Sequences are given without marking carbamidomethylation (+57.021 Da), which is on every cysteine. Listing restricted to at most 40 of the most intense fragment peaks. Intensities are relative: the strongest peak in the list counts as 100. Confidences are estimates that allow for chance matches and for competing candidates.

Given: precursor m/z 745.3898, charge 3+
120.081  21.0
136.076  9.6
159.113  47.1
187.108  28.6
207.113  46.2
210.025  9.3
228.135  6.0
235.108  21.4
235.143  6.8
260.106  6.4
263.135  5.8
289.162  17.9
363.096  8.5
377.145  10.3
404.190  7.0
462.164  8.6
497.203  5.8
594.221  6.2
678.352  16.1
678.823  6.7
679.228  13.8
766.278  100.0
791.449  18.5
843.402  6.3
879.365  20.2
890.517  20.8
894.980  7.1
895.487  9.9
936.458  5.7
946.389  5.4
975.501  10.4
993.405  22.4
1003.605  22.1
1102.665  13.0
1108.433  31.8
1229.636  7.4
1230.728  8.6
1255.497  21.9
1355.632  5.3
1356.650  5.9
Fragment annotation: 159.113 -> a2; 187.108 -> b2; 363.096 -> int(CSD); 462.164 -> int(VCSD); 791.449 -> y6; 890.517 -> y7; 894.980 -> y15 2+; 895.487 -> y15 2+ M+1; 1003.605 -> y8; 1102.665 -> y9; 1230.728 -> y10
Call: SVVCSDVEQQVIVIEEEK(+8)K(+8) - 0.90
PTMs: a heavy SILAC label on K18 and a heavy SILAC label on K19; Mass error: -0.3 ppm; Matched intensity: 30%; Bond coverage: 7 of 18; Protein match: Probable ATP-dependent RNA helicase DDX46 (DDX46, Q7L014); Residues: 587-605; Protein's organism: Homo sapiens; Observed mass: 2233.148 Da; Residues whose order the peaks leave open: S1-V2, V3-C4, S5-Q9, I14-K19

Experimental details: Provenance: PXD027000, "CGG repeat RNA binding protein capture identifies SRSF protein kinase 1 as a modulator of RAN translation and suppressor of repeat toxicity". The material is from Homo sapiens. Sample conditions: strain: HEK293T; material: cells; extract: FLAG pull-down of PP7-tagged RNA. The digest was prepared with trypsin. The fragmentation method was HCD, and the measurements were made on Orbitrap Fusion.